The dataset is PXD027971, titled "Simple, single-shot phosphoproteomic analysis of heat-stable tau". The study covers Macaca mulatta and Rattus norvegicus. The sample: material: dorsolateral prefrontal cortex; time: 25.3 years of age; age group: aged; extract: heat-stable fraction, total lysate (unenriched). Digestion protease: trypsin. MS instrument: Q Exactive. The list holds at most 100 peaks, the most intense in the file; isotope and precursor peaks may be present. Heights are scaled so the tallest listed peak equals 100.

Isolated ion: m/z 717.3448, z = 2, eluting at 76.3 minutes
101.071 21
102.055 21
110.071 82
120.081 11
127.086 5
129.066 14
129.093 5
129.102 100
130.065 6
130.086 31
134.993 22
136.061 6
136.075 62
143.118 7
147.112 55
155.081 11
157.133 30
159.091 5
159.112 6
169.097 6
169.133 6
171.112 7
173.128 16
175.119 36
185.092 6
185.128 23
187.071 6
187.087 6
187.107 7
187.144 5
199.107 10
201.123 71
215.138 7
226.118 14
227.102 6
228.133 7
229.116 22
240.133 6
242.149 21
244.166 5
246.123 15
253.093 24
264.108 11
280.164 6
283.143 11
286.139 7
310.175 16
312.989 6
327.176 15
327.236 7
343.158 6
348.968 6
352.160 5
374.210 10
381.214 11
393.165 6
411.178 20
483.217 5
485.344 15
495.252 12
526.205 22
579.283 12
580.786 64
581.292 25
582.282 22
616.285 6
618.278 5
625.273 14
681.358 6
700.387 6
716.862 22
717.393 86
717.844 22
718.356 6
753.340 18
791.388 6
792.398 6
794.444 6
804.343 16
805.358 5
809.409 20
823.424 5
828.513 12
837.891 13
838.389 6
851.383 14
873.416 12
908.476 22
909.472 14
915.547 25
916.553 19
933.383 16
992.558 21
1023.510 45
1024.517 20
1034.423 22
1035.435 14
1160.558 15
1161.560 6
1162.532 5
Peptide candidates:
1. SWHDVQVSNAYK (0.99)
Mods: none
Formula: C64H92N18O20
Error: +1.1 ppm
Share of listed intensity explained: 45%
Bonds covered: 10 of 11
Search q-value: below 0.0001
Protein match: TPD52 like 2 (TPD52L2, A0A1D5QXB8)
Location: 242-253
Observed mass: 1432.675 Da
Residues the ladder does not order: S1-W2
Fragment ions:
ion	m/z
Q immonium	101.07
H immonium	110.07
y(1)-18	129.10
y(1)-17	130.09
Y immonium	136.08
y(1)	147.11
W immonium	159.09
a(2)	246.12
y(2)	310.18
int DVQ	343.16
int HDV	352.16
y(3)	381.21
b(3)-18	393.17
b(3)	411.18
y(4)	495.25
b(4)	526.21
y(10)^2	580.79
y(10)^2 isotope	581.29
y(5)	582.28
b(5)	625.27
y(6)	681.36
b(6)	753.34
y(7)-18	791.39
y(7)-18 isotope	792.40
y(7)	809.41
y(8)	908.48
y(8) isotope	909.47
y(9)	1023.51
y(9) isotope	1024.52
y(10)	1160.56
y(10) isotope	1161.56